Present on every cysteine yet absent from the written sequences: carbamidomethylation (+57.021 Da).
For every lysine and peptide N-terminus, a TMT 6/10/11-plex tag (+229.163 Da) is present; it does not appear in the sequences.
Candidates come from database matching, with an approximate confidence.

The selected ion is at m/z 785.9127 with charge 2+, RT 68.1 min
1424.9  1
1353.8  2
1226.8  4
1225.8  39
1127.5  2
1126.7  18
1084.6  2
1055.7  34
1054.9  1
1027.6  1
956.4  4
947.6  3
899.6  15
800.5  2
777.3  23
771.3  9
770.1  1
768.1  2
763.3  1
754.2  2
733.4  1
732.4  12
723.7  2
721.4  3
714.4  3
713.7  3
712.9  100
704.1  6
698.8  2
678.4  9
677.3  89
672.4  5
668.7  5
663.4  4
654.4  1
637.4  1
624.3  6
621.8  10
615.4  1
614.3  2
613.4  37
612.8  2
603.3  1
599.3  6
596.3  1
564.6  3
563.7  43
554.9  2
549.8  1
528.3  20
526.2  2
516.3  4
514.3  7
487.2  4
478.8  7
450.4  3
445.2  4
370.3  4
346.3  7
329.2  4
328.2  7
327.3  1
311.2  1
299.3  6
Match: GAEHFQGVAVQAQ (confidence 0.99)
Modifications: only the fixed ones
Calculated monoisotopic mass: 1569.8102 Da
Backbone bonds with an ion: 10 of 12
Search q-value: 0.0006
Taxon: Paratrimastix pyriformis
Observed mass: 1569.811 Da
Peptide ends: one end was not made by the enzyme
Order taken from the database: G1-E3
Assignments:
- y3, 346.3
- y4, 445.2
- y5, 516.3
- y7, 672.4
- y9, 947.6
- y10, 1084.6
- b3, 487.2
- b4, 624.3
- b5, 771.3
- b6, 899.6
- b7, 956.4
- b8, 1055.7
- b8^2, 528.3
- b9, 1126.7
- b9^2, 563.7
- b10, 1225.8
- b10^2, 613.4
- b11, 1353.8
- b11^2, 677.3
- b12, 1424.9
- b12^2, 712.9
- y3-H2O, 328.2
- parent-H2O^2, 777.3
- b9 iso1, 1127.5
- b10 iso1, 1226.8

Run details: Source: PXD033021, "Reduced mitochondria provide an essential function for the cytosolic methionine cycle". The sample was taken from Paratrimastix pyriformis. Proteolysis: trypsin. Acquired on Orbitrap Fusion with CID. Fragments were measured at unit resolution, so match them within 0.5 m/z.